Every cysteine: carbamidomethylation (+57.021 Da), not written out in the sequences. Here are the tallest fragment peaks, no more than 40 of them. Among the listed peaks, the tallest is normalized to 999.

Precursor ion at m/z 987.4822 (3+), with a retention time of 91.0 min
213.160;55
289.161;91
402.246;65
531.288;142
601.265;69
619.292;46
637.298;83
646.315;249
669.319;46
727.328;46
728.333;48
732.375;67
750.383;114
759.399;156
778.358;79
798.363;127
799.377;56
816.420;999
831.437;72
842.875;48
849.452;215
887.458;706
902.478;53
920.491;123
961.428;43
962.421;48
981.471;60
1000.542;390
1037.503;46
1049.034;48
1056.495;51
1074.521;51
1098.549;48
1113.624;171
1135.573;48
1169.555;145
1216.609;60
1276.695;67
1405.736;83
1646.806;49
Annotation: y(2) +NR (289.161) | y(3) +I (402.246) | y(4) +E (531.288) | y(5) +D (646.315) | y(6) +I (759.399) | y(7) +G (816.420) | y(8) +A (887.458) | y(9) +I (1000.542) | y(10) +L (1113.624) | y(11) +Y (1276.695) | y(12) +E (1405.736) | y(20)++ (1056.495) | b(2) +IV (213.160) | b(5) +TYC (637.298) | b(6) +L (750.383) | b(7) +V (849.452) | b(8) +A (920.491) | b(11) +GGT (1135.573) | b(5)-H2O (619.292) | b(6)-H2O (732.375) | b(7)-H2O (831.437) | b(8)-H2O (902.478) | precursor-H2O+++ (981.471)
Possible peptides: {"IVTYCLVAGGTGPLDEYLIAGIDEINR with a calcium ion in place of two protons (+37.947 Da); the site is not settled": "90%"}
Observed mass: 2959.425 Da

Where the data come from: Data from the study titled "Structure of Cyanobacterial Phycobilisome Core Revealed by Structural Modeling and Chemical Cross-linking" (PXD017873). Derived from Synechocystis sp. PCC 6803 substr. GT-S. The sample: treatment: BS3 chemical cross-linking. The protease used was trypsin. Acquisition instrument: Q Exactive HF.